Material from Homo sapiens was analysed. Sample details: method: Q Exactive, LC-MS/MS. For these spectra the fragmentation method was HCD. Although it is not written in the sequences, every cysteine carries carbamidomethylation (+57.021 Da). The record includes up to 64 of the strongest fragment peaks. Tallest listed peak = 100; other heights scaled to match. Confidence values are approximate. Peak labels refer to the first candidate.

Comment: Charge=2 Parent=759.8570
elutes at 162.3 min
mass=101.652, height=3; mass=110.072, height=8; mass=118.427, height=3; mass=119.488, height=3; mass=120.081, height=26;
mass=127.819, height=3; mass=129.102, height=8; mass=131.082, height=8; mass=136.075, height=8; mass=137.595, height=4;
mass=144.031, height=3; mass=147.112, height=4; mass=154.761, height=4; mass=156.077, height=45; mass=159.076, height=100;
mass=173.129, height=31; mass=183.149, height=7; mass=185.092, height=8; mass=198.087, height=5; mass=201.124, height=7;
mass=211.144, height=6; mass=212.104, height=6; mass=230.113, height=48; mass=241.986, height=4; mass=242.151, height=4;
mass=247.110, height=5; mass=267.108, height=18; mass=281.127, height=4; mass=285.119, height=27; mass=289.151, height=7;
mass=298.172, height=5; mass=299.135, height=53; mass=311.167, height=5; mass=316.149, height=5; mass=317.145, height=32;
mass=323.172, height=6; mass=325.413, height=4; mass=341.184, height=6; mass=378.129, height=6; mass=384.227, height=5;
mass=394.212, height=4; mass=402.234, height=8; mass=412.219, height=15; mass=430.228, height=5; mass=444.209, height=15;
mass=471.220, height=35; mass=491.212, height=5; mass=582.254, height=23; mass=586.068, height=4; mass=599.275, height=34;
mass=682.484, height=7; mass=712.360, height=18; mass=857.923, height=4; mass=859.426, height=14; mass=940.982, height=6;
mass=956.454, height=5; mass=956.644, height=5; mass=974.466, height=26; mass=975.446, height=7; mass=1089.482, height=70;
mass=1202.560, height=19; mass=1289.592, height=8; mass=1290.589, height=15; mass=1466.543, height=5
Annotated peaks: 156.077: y(1) +H, 285.119: y(2) +E, 471.220: y(4) +SV, 599.275: y(5) +Q, 712.360: y(6) +I, 859.426: y(7) +F, 974.466: y(8) +D, 1089.482: y(9) +D, 1202.560: y(10) +I, 1289.592: y(11) +S, 159.076: b(2) +TG, 230.113: b(3) +A, 317.145: b(4) +S, 430.228: b(5) +I, 267.108: y(2)-H2O, 582.254: y(5)-NH3, 956.454: y(8)-H2O, 212.104: b(3)-H2O, 299.135: b(4)-H2O, 412.219: b(5)-H2O, 131.082: a(2), 289.151: a(4), 402.234: a(5), 173.129: int SI-CO, 201.124: int SI, 242.151: int IQ, 316.149: int SID, 378.129: int DDF, 444.209: int QSVE, 491.212: int IDDF, 110.072: imm. H, 120.081: imm. F
Top hit: TGASIDDFIQSVEH
Certainty: 0.99
Calculated mass: 1517.6998 Da
Precursor error: -0.2 ppm
Share of listed intensity explained: 81%
Bond coverage: 11 of 13